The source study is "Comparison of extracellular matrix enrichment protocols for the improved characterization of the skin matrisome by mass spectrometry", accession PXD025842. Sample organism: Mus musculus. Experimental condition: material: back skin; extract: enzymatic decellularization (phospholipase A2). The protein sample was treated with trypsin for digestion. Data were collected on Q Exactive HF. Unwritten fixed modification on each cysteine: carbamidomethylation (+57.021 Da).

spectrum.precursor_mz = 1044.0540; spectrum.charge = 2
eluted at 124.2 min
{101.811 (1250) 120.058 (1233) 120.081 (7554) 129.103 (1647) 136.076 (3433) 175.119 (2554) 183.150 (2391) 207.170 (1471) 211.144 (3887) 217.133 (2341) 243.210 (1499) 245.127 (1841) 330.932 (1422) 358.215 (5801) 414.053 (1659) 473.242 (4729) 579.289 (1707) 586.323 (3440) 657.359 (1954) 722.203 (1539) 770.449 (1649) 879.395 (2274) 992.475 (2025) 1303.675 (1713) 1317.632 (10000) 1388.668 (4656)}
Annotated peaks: 175.119 is y1, 579.289 is y4, 879.395 is y8, 992.475 is y9, 1317.632 is y12, 1388.668 is y13, 211.144 is b2, 358.215 is b3, 586.323 is b5, 770.449 is b7, 183.150 is a2, 217.133 is internal-PF-28, 245.127 is internal-PF, 473.242 is internal-PFLD, 657.359 is internal-PFLDIA, 120.081 is imm. F
Top candidate: LPFLDIAPLDIGGADQEFR (fairly high)
Modifications: none | Formula: C96H147N23O29 | Share of listed intensity explained: 78% | Cleavages seen: 9 of 18 | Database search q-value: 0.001 | Protein match: Collagen alpha-2(I) chain (Col1a2, Q01149) | Species: Mus musculus | Observed mass: 2086.093 Da | Order taken from the database: L1-P2, L4-D5, P8-D10, G12-D15, Q16-F18